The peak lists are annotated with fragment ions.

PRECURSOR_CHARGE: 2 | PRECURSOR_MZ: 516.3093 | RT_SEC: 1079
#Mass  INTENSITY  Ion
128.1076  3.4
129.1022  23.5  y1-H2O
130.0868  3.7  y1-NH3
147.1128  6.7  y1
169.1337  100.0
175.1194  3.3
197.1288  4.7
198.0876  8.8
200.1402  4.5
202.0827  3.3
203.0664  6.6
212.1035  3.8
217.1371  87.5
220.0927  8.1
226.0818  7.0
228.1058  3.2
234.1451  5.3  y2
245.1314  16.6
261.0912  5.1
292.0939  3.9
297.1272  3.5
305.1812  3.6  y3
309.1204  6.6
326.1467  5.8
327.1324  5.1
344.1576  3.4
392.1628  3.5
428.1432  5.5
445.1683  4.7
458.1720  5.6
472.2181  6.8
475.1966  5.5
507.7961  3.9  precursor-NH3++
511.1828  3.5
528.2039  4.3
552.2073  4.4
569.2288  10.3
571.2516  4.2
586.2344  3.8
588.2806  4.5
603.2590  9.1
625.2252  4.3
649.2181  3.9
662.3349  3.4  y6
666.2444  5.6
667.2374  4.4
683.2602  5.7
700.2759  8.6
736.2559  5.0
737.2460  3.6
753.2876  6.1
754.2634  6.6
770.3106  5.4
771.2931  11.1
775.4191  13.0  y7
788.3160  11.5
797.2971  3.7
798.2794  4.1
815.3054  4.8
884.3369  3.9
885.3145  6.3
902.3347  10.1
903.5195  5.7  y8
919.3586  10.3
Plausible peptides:
1. KKLEEVASK, probability 0.90
Chemical formula: C45H82N12O15
Error: +1.7 ppm
Matched intensity: 12%
Backbone bonds with an ion: 6 of 8
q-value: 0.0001
Stretches of unproven order: E4-V6

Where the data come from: Species sampled: Bombyx mori. Sample conditions: material: whole animal; time: egg, freshly laid (white); stage: egg. Enzymatic digestion was performed using trypsin. The instrument was Orbitrap Exploris 480, and the fragmentation method was HCD.